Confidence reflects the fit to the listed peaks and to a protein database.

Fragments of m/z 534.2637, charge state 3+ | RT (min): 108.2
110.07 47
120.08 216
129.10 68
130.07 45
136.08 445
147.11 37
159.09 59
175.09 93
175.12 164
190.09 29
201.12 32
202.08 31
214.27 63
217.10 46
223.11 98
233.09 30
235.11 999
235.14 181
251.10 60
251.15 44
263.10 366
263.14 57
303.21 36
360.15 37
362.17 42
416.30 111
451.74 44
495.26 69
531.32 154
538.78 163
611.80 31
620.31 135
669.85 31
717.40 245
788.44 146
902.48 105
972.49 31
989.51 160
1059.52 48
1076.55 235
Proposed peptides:
* DFVYSSNAWDLKR (confidence 0.99)
Mods: none; Chemical formula: C73H105N19O22; Calculated mass: 1599.7682 Da; Error: +0.7 ppm; Intensity explained: 90%; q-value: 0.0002; Order not shown by the fragments: D1-F2
Peak identities:
120.08: imm(F)
136.08: imm(Y)
159.09: imm(W)
175.12: y1
202.08: internal SN
223.11: internal YS-CO
233.09: internal YS-H2O
235.11: a2
235.14: internal VY-CO
251.10: internal YS
263.10: b2
263.14: internal VY
303.21: y2
360.15: internal SSNA
362.17: b3
416.30: y3
451.74: y7++
495.26: y8++
531.32: y4
538.78: y9++
611.80: y10-NH3++
620.31: y10++
669.85: y11++
717.40: y5
788.44: y6
902.48: y7
972.49: y8-NH3
989.51: y8
1059.52: y9-NH3
1076.55: y9

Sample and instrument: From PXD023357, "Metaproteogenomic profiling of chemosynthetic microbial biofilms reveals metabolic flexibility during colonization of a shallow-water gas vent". Proteins were digested with trypsin.